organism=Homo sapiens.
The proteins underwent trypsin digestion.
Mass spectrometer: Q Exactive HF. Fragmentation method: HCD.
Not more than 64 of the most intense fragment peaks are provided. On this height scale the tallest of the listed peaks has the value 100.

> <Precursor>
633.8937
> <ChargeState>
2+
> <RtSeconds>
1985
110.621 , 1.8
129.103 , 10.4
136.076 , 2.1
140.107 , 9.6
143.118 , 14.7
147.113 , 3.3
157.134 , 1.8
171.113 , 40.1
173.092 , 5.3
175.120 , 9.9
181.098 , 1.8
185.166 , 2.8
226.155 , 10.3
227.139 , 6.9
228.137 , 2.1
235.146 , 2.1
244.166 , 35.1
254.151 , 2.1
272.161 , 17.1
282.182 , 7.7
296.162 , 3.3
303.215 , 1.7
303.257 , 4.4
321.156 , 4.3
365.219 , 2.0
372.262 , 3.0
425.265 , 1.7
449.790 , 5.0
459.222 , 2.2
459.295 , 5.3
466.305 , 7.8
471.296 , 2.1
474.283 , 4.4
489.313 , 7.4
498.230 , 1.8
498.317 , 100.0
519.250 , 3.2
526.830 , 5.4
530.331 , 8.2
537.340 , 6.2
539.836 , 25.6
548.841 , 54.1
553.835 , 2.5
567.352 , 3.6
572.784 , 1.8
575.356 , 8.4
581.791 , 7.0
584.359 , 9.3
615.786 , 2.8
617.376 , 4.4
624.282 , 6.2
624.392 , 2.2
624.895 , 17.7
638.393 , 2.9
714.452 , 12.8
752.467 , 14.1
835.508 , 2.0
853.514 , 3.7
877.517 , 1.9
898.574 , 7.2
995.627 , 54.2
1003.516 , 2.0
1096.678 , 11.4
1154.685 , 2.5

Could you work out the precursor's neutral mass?
1265.773 Da, found by subtracting 1.00728 from the m/z and multiplying the difference by 2.

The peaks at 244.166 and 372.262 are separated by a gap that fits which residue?
With a residue mass of 128.095, lysine (K) matches the gap of 128.096.

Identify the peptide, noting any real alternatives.
VATPK[Propionyl]K[Propionyl]ASKPK (90%)

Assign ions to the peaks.
y1 +K (147.113); y2 +P (244.166); y3 +K (372.262); y4 +S (459.295); y5 +A (530.331); y6 +K[Propionyl] (714.452); y7 +K[Propionyl] (898.574); y7^2+ (449.790); y8 +P (995.627); y8^2+ (498.317); y9 +T (1096.678); y9^2+ (548.841); y10^2+ +A (584.359); b2 +VA (171.113); b3 +T (272.161); y1-H2O (129.103); y2-H2O (226.155); y2-NH3 (227.139); y8-H2O^2+ (489.313); y9-H2O^2+ (539.836); y10-H2O^2+ (575.356); b3-H2O (254.151); b8-H2O (877.517); a2 (143.118); parent-H2O^2+ (624.895); int AT (173.092); int PK[Propionyl] (282.182); int PK[Propionyl]K[Propionyl] (466.305); int K[Propionyl]ASK (471.296); int PK[Propionyl]K[Propionyl]A (537.340); int TPK[Propionyl]K[Propionyl] (567.352); int PK[Propionyl]K[Propionyl]ASK (752.467)

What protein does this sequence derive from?
Histone H1.0 (H1-0, P07305), residues 117 to 127.

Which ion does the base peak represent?
mz=498.317; ion=y8^2+; description=the last 8 residues (PKKASKPK), charge 2+

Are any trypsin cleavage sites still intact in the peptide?
The peptide contains none.